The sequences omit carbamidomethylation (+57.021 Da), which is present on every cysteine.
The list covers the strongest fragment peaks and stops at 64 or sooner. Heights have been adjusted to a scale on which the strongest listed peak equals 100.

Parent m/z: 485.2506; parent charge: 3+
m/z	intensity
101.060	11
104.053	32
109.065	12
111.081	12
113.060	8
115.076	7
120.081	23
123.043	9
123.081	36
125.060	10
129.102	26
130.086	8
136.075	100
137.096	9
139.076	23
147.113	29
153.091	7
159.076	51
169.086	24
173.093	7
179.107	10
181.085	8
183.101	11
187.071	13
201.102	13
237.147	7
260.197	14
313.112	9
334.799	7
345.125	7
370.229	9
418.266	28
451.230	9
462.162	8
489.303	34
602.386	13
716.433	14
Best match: DASGMLYNLASAIK, probability 99%
Elemental formula: C63H104N16O21S; Calculated monoisotopic mass: 1452.7283 Da; Intensity explained: 58%; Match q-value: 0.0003; Protein: Serine/threonine-protein kinase DCLK1 (Dclk1, Q9JLM8); Observed mass: 1452.730 Da; Order not shown by the fragments: D1-A2, S3-M5, L6-Y7, S11-A12
Matched peaks: y1 = 147.113 | y2 = 260.197 | y4 = 418.266 | y5 = 489.303 | y6 = 602.386 | y7 = 716.433 | b2 = 187.071 | b5 = 462.162 | y1-H2O = 129.102 | y1-NH3 = 130.086 | b4-H2O = 313.112 | a2 = 159.076 | immonium M = 104.053 | immonium Y = 136.075

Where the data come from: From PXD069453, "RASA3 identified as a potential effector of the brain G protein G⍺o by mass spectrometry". The sample material stems from Mus musculus. Sample conditions: material: whole brain lysate immunoprecipitate; treatment: anti-Gαo IP, GDP; dose: 100 µM nucleotide; extract: gel plug in-gel tryptic digest. Cleavage enzyme: trypsin. Instrument used: Q Exactive Plus.